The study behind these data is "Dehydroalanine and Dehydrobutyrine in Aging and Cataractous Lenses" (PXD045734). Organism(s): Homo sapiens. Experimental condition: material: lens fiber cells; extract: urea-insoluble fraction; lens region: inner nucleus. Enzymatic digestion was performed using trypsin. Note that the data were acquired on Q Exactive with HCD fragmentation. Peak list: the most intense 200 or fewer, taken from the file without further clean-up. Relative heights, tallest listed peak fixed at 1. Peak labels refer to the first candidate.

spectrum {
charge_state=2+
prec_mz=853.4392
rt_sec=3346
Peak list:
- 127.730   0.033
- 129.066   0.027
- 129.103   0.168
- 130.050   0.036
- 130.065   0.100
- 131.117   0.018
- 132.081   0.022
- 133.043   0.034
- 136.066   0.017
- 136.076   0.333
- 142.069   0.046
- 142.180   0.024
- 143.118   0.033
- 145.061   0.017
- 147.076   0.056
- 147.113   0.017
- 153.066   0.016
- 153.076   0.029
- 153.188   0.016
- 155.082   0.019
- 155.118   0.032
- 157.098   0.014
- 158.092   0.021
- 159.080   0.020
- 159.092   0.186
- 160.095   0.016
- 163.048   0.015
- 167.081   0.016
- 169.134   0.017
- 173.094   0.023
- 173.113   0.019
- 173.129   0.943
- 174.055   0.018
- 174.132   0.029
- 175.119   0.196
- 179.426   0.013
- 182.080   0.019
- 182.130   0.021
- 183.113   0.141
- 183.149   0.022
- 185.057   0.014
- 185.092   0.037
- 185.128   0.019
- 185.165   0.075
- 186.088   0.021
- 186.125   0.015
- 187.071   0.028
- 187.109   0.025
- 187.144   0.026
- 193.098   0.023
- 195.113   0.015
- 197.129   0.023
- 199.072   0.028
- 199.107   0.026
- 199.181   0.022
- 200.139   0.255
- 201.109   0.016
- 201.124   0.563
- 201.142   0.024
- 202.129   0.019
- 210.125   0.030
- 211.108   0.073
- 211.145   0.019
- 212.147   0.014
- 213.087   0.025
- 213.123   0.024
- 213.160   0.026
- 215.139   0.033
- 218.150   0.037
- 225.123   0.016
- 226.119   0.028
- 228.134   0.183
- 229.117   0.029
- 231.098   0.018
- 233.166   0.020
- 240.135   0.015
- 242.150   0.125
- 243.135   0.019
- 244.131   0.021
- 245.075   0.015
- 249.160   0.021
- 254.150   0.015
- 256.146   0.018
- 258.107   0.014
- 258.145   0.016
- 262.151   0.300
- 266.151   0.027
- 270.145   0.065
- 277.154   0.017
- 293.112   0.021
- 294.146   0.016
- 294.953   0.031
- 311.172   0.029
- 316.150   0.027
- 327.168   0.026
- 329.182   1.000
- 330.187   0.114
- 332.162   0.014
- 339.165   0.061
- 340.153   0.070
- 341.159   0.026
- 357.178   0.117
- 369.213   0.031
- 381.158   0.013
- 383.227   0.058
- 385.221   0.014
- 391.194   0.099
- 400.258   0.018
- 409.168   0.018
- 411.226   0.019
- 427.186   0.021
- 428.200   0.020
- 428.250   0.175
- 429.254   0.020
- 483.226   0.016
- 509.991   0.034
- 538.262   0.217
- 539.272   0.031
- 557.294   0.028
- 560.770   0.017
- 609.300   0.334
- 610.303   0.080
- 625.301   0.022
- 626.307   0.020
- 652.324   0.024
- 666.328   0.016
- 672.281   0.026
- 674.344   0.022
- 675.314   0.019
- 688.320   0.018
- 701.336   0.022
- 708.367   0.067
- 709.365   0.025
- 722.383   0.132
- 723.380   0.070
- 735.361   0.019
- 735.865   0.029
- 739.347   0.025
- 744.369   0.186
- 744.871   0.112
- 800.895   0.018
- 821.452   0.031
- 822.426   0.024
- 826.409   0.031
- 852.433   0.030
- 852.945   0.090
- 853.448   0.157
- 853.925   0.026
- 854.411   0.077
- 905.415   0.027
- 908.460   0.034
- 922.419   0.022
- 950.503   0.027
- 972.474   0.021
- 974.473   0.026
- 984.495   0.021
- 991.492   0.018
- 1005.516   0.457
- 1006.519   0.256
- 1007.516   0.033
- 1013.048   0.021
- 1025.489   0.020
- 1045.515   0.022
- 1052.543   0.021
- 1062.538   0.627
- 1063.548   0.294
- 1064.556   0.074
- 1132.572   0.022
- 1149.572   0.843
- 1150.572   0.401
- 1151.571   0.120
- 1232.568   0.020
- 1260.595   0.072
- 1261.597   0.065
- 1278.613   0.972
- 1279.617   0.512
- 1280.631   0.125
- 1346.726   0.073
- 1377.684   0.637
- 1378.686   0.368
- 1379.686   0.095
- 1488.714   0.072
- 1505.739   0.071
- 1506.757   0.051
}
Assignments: b3 = 329.182; y11 = 1278.613; a2 = 173.129; y10 = 1149.572; y12 = 1377.684; y9 = 1062.538; b2 = 201.124; y11 isotope = 1279.617; y8 = 1005.516; y10 isotope = 1150.572; y12 isotope = 1378.686; y5 = 609.300; y2 = 262.151; y9 isotope = 1063.548; y8 isotope = 1006.519; int. QV-CO = 200.139; y4 = 538.262; y1 = 175.119; y13-H2O(2+) = 744.369; immonium W = 159.092; int. QV = 228.134; b4 = 428.250; b2-H2O = 183.113; y6 = 722.383; y11 2nd isotope = 1280.631; int. IQ = 242.150; y10 2nd isotope = 1151.571; int. QVE = 357.178; b3 isotope = 330.187; y13-H2O(2+) isotope = 744.871; y3 = 391.194; y12 2nd isotope = 1379.686; y5 isotope = 610.303; y9 2nd isotope = 1064.556; int. VE-H2O = 211.108; y11-H2O = 1260.595; y13-NH3 = 1488.714; y13 = 1505.739; y11-H2O isotope = 1261.597; int. QVE-H2O = 339.165; y7 = 908.460; y8 2nd isotope = 1007.516; b3-H2O = 311.172; a2 isotope = 174.132; int. VE = 229.117; b5 = 557.294; int. VES = 316.150; int. GPW = 341.159; int. QV-CO isotope = 201.142; y9-NH3 = 1045.515; y1-NH3 = 158.092; b4 isotope = 429.254; int. GP = 155.082; b2 isotope = 202.129; int. LA = 185.128; b4-NH3 = 411.226; a4 = 400.258; int. SG = 145.061; immonium W isotope = 160.095
Interpretation: SIQVESGPWLAFESR (confidence 99%)
Chemical formula: C77H116N20O24; Monoisotopic mass: 1704.8471 Da; Mass error: +9.8 ppm; Share of listed intensity explained: 75%; Backbone bonds with an ion: 13 of 14; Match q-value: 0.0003; Protein: Beta-crystallin B3 (CRYBB3, P26998); Residues: 58-72; Taxon: Homo sapiens; Measured neutral mass: 1704.864 Da; Termini: one end was not made by the enzyme